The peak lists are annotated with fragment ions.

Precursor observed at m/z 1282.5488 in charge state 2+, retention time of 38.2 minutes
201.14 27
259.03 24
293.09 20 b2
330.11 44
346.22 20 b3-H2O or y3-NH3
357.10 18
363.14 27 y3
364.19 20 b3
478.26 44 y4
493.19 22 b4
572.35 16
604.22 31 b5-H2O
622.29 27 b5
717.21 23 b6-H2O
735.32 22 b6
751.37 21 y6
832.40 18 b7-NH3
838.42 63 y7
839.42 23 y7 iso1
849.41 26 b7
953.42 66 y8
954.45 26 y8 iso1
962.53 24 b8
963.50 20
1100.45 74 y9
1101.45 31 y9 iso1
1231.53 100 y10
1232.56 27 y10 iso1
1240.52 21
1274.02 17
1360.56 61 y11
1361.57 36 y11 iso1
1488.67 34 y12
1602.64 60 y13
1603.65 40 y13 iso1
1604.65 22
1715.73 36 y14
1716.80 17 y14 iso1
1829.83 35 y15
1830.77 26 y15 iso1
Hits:
- EYAEELNLNQEMFDSC[+57.0215]LDSEK	high, 99%
Formula: C107H162N26O43S2; Monoisotopic mass: 2563.0731 Da; Precursor error: +3.9 ppm; Intensity explained: 84%; Bond coverage: 16 of 20; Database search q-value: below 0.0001; Source protein: DSBA oxidoreductase (Nmar_1670, A9A1Q1); Location: 163-183; Species: Nitrosopumilus maritimus; Precursor neutral mass: 2563.083 Da

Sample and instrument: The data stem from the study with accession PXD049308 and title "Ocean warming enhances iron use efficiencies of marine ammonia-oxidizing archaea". The biological material was derived from Nitrosopumilus maritimus SCM1. Recorded for this sample: strain: SCM1; material: whole cells; medium: trace metal clean medium with 1 mM ammonia. Protein cleavage by trypsin. The experiment used Orbitrap Fusion as its mass spectrometer. Low-resolution MS/MS; allow 0.5 m/z on fragment masses.